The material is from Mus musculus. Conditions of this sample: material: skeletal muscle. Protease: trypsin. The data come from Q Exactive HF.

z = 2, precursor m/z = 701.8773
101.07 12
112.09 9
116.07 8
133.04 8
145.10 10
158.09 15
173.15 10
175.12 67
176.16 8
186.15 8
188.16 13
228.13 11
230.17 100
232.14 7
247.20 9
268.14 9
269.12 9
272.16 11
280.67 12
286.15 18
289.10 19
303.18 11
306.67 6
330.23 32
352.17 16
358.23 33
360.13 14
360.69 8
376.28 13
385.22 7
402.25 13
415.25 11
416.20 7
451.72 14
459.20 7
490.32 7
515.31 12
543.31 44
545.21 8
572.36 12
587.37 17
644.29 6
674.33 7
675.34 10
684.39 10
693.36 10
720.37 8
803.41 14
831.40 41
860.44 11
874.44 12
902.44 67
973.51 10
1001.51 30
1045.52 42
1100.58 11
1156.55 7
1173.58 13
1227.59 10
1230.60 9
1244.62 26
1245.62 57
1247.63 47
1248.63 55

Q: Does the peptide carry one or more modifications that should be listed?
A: Yes, the peptide has a TMT 6/10/11-plex tag on the N-terminus and carbamidomethylation on C4.

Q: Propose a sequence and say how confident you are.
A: [TMT6plex]-QGQC[Carbamidomethyl]QAVVQR, confident

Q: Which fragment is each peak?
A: imm. Q at 101.07, imm. R-NH3 at 112.09, imm. C(cam) at 133.04, y1-NH3 at 158.09, y1 at 175.12, int(VQ) at 228.13, intact tag at 230.17, y2-NH3 at 286.15, int(QC[Carbamidomethyl]) at 289.10, y2 at 303.18, a1 at 330.23, b1 at 358.23, int(C[Carbamidomethyl]QA) at 360.13, y3-NH3 at 385.22, y3 at 402.25, b2 at 415.25, int(C[Carbamidomethyl]QAV) at 459.20, a3 at 515.31, b3 at 543.31, y5 at 572.36, precursor-NH3 2+ at 693.36, a5 at 803.41, b5 at 831.40, y7 at 860.44, a6 at 874.44, b6 at 902.44, a7 at 973.51, b7 at 1001.51, y9 at 1045.52, b8 at 1100.58